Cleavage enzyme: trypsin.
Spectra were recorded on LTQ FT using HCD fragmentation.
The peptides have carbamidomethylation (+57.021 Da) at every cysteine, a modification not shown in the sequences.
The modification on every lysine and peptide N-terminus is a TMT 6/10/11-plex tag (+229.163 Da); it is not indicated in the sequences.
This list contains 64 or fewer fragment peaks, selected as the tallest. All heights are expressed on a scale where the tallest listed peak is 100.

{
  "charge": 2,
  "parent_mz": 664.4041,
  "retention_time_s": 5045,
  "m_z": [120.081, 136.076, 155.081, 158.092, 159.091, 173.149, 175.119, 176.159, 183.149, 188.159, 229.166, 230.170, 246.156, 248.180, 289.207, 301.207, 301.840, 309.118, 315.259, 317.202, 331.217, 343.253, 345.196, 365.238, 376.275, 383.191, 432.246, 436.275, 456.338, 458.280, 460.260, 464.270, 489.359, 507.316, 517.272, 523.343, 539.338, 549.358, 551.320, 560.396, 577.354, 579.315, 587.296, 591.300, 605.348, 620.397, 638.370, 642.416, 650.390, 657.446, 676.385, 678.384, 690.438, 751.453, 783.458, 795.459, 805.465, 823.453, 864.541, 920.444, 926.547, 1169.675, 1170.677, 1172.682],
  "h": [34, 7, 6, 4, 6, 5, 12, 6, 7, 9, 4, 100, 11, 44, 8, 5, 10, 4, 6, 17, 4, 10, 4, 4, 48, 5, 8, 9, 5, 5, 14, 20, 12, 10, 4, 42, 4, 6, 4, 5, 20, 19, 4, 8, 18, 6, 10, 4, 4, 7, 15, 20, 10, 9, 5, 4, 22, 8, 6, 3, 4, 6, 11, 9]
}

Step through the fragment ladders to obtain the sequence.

The neutral mass of the precursor (m/z 664.4041, 2+) is 1326.794 Da.

y series from the C-terminal end, starting value H2O + H+ (19.018):
y1 376.275: +357.257 = K(+229.16)
y2 523.343: +147.068 = F
y3 638.370: +115.027 = D
y4 751.453: +113.083 = L/I
y5 864.541: +113.088 = L/I
Interval from the last y ion to the full peptide (MH+): 463.26 = a gap, perhaps A + Y, or F + S, or H + P, after taking off the terminal +229.16

Series: b; read from: N-terminus; start: a proton (1.007):
b1 317.202: +316.195 = S with the terminal +229.16
b2 464.270: +147.068 = F
b3 577.354: +113.084 = L/I
b4 690.438: +113.084 = L/I
b5 805.465: +115.027 = D
From the last b ion up to MH+ less water: 504.33 = a gap, perhaps F + K(+229.16)

SFLLDFK is the matched peptide, and its calculated mass is 1326.795 Da. Caveat: nothing in these steps tells L from I.

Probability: 0.99
Assignments:
m/z 376.275: y1
m/z 523.343: y2
m/z 638.370: y3
m/z 751.453: y4
m/z 864.541: y5
m/z 317.202: b1
m/z 464.270: b2
m/z 577.354: b3
m/z 690.438: b4
m/z 805.465: b5
m/z 289.207: a1
m/z 436.275: a2
m/z 549.358: a3
m/z 120.081: F immonium
m/z 230.170: tag ion